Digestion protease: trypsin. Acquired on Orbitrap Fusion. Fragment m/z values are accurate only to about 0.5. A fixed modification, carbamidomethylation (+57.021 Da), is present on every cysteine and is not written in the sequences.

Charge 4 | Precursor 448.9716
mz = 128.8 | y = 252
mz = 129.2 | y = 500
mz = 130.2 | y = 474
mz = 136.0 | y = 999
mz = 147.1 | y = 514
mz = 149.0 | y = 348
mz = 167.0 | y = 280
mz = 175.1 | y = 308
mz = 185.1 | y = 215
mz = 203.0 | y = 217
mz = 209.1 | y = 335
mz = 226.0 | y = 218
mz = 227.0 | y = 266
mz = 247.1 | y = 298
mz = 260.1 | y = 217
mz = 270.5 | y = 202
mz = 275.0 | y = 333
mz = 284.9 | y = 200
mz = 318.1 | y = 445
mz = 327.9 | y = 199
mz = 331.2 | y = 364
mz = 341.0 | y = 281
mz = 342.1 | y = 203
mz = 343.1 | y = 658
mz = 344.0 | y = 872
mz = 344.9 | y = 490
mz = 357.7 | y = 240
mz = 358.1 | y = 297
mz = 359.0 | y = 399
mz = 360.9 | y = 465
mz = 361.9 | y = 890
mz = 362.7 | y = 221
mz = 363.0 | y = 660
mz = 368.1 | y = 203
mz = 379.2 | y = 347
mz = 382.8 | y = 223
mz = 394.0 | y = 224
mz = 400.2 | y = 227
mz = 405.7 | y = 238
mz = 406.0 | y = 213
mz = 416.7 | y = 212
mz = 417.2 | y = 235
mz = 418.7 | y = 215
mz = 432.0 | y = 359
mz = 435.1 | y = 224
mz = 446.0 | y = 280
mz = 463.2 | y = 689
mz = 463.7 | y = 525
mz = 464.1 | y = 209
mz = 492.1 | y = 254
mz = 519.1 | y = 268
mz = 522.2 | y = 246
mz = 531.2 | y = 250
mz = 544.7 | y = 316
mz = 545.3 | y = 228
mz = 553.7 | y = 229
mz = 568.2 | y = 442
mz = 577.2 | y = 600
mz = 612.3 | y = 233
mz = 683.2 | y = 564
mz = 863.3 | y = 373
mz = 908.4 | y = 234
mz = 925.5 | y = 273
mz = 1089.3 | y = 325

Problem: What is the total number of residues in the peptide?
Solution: 15 residues in total.

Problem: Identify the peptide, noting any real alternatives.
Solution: NKDARPQDYQDMAIK
Estimated probability: 99%

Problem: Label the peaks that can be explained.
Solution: [(136.0, "imm. Y"), (147.1, "y1"), (226.0, "b2-NH3"), (260.1, "y2"), (331.2, "y3"), (341.0, "b3-NH3"), (358.1, "b3"), (405.7, "b7++"), (435.1, "y7++"), (463.2, "b8++"), (492.1, "y8++"), (544.7, "b9++"), (577.2, "y5"), (683.2, "y11++"), (925.5, "b8")]

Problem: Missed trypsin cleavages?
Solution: Yes, 1: after K2.

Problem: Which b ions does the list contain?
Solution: b3, b7, b8 and b9.

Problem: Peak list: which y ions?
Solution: y1, y2, y3, y5, y7, y8 and y11.